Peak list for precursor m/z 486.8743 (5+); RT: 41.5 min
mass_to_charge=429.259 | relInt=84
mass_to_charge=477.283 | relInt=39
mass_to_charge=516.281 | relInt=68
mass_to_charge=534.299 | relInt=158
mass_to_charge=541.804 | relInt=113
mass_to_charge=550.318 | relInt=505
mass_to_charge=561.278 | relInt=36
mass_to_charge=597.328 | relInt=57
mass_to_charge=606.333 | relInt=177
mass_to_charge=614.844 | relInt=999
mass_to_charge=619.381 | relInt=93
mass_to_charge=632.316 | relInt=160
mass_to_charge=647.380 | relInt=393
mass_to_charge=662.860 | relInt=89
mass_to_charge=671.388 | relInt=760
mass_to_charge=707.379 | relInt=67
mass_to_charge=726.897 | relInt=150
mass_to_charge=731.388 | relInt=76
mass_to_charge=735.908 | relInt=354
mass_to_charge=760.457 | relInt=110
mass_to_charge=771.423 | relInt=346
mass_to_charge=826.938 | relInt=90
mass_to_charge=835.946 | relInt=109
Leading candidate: KYIELLEAEIEELNRQVGRK (0.90)
Elemental formula: C107H180N30O34 | Monoisotopic mass: 2429.3278 Da | Precursor error: +3.0 ppm | Matched intensity: 90% | Cleavages seen: 9 of 19 | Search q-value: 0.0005 | Measured neutral mass: 2429.335 Da
Fragment ions:
y7(2+) 429.259
y8-17(2+) 477.283
b4-18 516.281
b4 534.299
y9-17(2+) 541.804
y9(2+) 550.318
y10-17(2+) 606.333
y10(2+) 614.844
a5 619.381
b5 647.380
y11(2+) 671.388
y12-18(2+) 726.897
y12(2+) 735.908
b6 760.457
y13(2+) 771.423
y14-18(2+) 826.938
y14(2+) 835.946

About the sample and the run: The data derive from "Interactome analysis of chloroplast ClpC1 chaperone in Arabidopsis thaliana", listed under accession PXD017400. Sample organism: Arabidopsis thaliana. Sample conditions: material: rosette leaf, StrepTactin affinity eluate. The protease here was trypsin. Source instrument: Q Exactive.